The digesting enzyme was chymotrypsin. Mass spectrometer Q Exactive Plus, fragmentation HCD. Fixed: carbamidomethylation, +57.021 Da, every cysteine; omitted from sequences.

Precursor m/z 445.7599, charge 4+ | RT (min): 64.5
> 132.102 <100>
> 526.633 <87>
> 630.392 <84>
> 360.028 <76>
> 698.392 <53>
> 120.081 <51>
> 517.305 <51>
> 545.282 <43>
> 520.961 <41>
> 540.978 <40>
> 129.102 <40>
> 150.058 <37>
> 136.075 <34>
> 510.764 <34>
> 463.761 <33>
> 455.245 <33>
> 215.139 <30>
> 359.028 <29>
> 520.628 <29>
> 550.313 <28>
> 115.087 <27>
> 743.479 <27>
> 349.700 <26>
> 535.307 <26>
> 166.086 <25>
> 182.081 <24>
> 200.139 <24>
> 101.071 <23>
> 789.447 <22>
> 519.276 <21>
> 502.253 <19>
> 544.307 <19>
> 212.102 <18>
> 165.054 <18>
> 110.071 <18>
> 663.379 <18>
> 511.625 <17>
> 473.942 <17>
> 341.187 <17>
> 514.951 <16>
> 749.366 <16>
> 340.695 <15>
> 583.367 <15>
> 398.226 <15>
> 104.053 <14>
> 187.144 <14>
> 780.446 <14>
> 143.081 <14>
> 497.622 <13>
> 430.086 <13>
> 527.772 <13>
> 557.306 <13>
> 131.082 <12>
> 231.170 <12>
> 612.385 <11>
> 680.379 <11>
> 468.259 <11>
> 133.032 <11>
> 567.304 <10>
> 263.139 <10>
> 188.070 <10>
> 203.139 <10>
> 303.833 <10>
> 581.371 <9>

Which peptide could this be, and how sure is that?
QRGLKDPNQLIRASAL
Reliability: 99%

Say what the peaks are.
101.071 a1, 132.102 y1, 203.139 y2, 212.102 int(PN), 303.833 b8+++, 340.695 b6-H2O++, 341.187 b6-NH3++, 349.700 b6++, 398.226 b7++, 455.245 b8++, 473.942 b12+++, 497.622 b13+++, 510.764 b9-NH3++, 517.305 y5, 519.276 b9++, 526.633 b14+++, 550.313 b15+++, 567.304 b10-NH3++, 583.367 b5, 612.385 y6-H2O, 630.392 y6, 663.379 y12++, 680.379 b6-H2O, 698.392 b6, 743.479 y7, 780.446 b14-H2O++, 789.447 b14++

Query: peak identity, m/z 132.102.
Identity of m/z 132.102: y1 - the last residue (L), charge 1+.